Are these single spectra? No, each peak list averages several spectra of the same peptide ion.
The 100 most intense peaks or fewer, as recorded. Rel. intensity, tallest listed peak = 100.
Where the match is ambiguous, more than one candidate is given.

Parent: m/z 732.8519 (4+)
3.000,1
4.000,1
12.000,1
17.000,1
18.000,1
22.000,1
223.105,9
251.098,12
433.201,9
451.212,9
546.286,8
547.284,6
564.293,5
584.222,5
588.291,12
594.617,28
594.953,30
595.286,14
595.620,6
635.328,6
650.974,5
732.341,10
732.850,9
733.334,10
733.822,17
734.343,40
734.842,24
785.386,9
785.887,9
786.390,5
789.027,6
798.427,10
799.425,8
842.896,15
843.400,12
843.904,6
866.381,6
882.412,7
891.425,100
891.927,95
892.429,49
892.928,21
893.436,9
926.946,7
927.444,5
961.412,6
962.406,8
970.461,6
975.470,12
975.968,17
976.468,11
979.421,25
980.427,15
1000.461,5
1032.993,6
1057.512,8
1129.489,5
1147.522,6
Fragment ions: a2+ = 223.105, b2+ = 251.098, b4-H2O+ = 433.201, b4+ = 451.212, b5-H2O+ = 546.286, b5+ = 564.293, y18+++ = 594.617, y18+++ M+1 = 594.953, y18+++ M+2 = 595.286, y18+++ M+3 = 595.620, b6+ = 635.328, prec++++ = 732.850, y16++ = 785.386, y16++ M+1 = 785.887, y16++ M+2 = 786.390, y24+++ = 789.027, y17++ = 842.896, y17++ M+1 = 843.400, y17++ M+2 = 843.904, y18-H2O++ = 882.412, y18++ = 891.425, y18++ M+1 = 891.927, y18++ M+2 = 892.429, y18++ M+3 = 892.928, y19++ = 926.946, y19++ M+1 = 927.444, b9-H2O+ = 961.412, b9-NH3+ = 962.406, y20++ = 975.470, y20++ M+1 = 975.968, y20++ M+2 = 976.468, b9+ = 979.421, b9+ M+1 = 980.427, y10+ = 1000.461, y11+ = 1129.489, b11+ = 1147.522
Best hit: SYVTLADDNPAPN[Deamidated]GGVVKEEEGGAHTTAK
Confidence in the match: highly likely
Next best: none
Elemental formula: C124H194N34O48 | Backbone bonds with an ion: 11 of 28 | Residues the ladder does not order: S1-Y2, V3-T4, D7-N9, G14-K18, E20-K29

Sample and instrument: Sample organism: Zea mays. Fragmented using CID.